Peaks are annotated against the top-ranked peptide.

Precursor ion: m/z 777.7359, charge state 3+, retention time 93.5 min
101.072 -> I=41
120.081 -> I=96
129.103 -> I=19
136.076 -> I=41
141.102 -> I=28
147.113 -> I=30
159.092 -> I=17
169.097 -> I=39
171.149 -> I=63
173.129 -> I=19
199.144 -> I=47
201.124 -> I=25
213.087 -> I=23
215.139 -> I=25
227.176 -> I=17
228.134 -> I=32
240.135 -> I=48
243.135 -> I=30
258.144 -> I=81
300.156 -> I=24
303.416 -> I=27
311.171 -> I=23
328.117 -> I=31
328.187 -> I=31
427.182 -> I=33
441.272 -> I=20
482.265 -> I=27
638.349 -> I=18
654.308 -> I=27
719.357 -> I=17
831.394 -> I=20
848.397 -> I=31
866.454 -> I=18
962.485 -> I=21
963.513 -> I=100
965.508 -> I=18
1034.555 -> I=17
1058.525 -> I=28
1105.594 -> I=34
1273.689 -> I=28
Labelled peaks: 963.513: y9, 120.081: Imm-F, 258.144: b3, 171.149: internal VV-CO, 240.135: b3-H2O, 199.144: internal VV, 101.072: Imm-Q, 169.097: internal PA, 1105.594: y11, 427.182: internal PDDV, 228.134: internal VQ, 328.117: internal PDD, 147.113: y1, 141.102: internal PA-CO, 1058.525: b10, 1273.689: y13, 654.308: internal PDDVVQ, 482.265: y9++, 201.124: internal LS, 311.171: y6-NH3++, 213.087: internal PD, 831.394: b8, 129.103: y1-H2O, 173.129: internal LS-CO, 866.454: y8, 638.349: y6, 1034.555: y10
Possible identities:
1. SGLFPDDVVQPAAAPDLSFSLGK 90%
Formula: C106H163N25O34; Monoisotopic mass: 2330.1794 Da; Matched intensity: 76%; Order not fixed by the main ion series: S1-L3, F4-V8, V9-Q10, P11-A12, D16-L17, S18-G22

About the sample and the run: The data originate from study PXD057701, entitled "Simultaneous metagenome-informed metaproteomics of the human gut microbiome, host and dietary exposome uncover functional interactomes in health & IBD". The study covers Homo sapiens and Mus musculus. The protease here was trypsin. Fragmentation mode: HCD.